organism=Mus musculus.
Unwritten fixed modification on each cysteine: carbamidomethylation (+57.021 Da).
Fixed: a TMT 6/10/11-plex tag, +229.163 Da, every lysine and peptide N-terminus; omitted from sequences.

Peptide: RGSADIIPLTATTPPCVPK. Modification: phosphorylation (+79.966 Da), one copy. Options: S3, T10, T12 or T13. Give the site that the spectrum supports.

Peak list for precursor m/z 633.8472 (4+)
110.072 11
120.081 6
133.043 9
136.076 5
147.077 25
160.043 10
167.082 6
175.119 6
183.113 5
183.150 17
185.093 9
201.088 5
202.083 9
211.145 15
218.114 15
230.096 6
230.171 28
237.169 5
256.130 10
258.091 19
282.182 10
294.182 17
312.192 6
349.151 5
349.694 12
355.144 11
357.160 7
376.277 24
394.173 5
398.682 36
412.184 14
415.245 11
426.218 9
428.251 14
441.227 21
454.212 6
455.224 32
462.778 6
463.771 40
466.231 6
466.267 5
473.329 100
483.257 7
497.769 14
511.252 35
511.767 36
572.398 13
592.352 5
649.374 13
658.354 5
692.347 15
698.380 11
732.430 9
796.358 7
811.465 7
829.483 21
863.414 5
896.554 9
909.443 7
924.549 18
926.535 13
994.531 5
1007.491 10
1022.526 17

Take b_5^2 at 398.682, b_6^2 at 455.224 and b_7^2 at 511.767: this evidence fits S3 and not T10. On the basis of b_5^2 at 398.682, b_6^2 at 455.224 and b_7^2 at 511.767, the site that fits is S3, not T12. Ion evidence (b_5^2 at 398.682, b_6^2 at 455.224 and b_7^2 at 511.767) fits S3, not T13. The modification is located at S3, i.e. RGS[Phospho]ADIIPLTATTPPCVPK.

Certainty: 99%
Marked peaks:
133.043,immonium C(cam)
183.150,internal IP-28
211.145,internal IP
230.096,internal PC-28
230.171,cleaved tag
237.169,y_2^2
258.091,internal PC
294.182,internal PLT-18
312.192,internal PLT
349.694,b_5-98^2
355.144,internal PPC
357.160,internal PCV
376.277,y_1
398.682,b_5^2
415.245,y_5^2
454.212,internal PPCV
455.224,b_6^2
462.778,b_7-98^2
463.771,y_6^2
473.329,y_2
511.767,b_7^2
572.398,y_3
658.354,b_10-18^2
698.380,b_5-98
732.430,y_4
796.358,b_5
811.465,b_6-98
829.483,y_5
909.443,b_6
924.549,b_7-98
926.535,y_6
994.531,a_7
1022.526,b_7